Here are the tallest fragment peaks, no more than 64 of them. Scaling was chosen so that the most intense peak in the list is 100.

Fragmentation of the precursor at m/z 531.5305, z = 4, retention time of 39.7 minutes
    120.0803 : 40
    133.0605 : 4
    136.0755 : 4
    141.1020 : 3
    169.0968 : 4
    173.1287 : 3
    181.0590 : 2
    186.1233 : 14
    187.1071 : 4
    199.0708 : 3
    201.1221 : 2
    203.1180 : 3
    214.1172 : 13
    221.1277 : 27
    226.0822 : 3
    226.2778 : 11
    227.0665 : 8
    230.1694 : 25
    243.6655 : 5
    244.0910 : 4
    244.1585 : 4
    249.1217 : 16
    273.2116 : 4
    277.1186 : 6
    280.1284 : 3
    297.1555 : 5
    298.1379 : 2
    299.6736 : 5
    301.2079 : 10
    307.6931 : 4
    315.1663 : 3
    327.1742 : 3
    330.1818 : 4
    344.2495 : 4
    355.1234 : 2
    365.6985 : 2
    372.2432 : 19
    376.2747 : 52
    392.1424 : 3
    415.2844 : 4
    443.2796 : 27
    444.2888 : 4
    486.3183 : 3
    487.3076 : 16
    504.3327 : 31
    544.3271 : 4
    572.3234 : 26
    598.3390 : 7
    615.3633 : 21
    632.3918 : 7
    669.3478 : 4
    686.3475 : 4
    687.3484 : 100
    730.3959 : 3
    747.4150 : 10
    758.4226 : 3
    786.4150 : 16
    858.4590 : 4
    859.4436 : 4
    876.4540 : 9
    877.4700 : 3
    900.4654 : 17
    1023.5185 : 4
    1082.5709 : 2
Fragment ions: F immonium = 120.0803, int(VT-CO) = 173.1287, int(VN-CO) = 186.1233, int(VT) = 201.1221, int(VN) = 214.1172, int(TF-CO) = 221.1277, tag ion = 230.1694, int(DQ) = 244.0910, y2-NH3++ = 244.1585, int(TF) = 249.1217, a1 = 273.2116, int(FE) = 277.1186, int(NVT-H2O) = 297.1555, b1 = 301.2079, int(NVT) = 315.1663, a2 = 344.2495, y4-NH3++ = 365.6985, b2 = 372.2432, y1 = 376.2747, int(FED) = 392.1424, a3 = 415.2844, b3 = 443.2796, y2-H2O = 486.3183, y2-NH3 = 487.3076, y2 = 504.3327, a4 = 544.3271, b4 = 572.3234, y3-NH3 = 615.3633, y3 = 632.3918, y9++ = 669.3478, b5 = 687.3484, y4-NH3 = 730.3959, y4 = 747.4150, a6 = 758.4226, b6 = 786.4150, y5-H2O = 858.4590, y5-NH3 = 859.4436, y5 = 876.4540, b7 = 900.4654, y6 = 1023.5185, b9-H2O = 1082.5709
Putative IDs:
* [+229.1629]-AAAEDVNVTFEDQQK[+229.1629] (almost certain)
Modified residues: a TMT 6/10/11-plex tag on the N-terminus and a TMT 6/10/11-plex tag on K15; Error: -0.9 ppm; Matched intensity: 86%; Backbone bonds with an ion: 13 of 14; Organism: Homo sapiens; Neutral mass: 2122.093 Da; Residues the ladder does not order: V8-T9

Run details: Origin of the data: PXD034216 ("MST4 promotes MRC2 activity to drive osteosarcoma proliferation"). Sample species: Homo sapiens. Protease for the digest: trypsin. The mass spectrometer used was Orbitrap Fusion, with HCD as the fragmentation method.